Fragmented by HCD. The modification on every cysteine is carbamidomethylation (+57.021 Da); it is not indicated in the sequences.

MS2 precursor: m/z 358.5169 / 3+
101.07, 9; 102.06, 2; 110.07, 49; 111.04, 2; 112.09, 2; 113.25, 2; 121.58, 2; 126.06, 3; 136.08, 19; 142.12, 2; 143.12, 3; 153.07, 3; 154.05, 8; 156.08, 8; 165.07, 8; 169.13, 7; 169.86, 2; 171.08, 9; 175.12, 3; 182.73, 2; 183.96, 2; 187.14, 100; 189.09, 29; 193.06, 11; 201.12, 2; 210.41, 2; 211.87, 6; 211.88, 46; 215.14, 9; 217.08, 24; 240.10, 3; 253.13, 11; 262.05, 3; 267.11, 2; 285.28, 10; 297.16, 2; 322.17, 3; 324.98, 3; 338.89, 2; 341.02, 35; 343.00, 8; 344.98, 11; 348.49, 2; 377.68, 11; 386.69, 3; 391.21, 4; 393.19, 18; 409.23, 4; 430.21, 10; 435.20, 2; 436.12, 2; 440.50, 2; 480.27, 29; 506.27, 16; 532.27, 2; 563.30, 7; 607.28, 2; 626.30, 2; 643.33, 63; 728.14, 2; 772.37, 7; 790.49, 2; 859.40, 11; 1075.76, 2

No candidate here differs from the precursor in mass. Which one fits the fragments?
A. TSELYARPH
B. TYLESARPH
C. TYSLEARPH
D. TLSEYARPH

D
For the b and y ions, the match counts are 7 for A, 4 for B, 4 for C and 11 for D.

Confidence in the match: 99%
Marked peaks: 156.08 y1; 253.13 y2; 409.23 y3; 480.27 y4; 643.33 y5; 322.17 y5²⁺; 772.37 y6; 386.69 y6²⁺; 859.40 y7; 430.21 y7²⁺; 215.14 b2; 626.30 y5-NH3; 377.68 y6-H2O²⁺; 187.14 a2; 189.09 internal-SE-CO; 201.12 internal-LS; 217.08 internal-SE; 391.21 internal-YAR; 102.06 imm E; 110.07 imm H; 112.09 imm R-NH3; 136.08 imm Y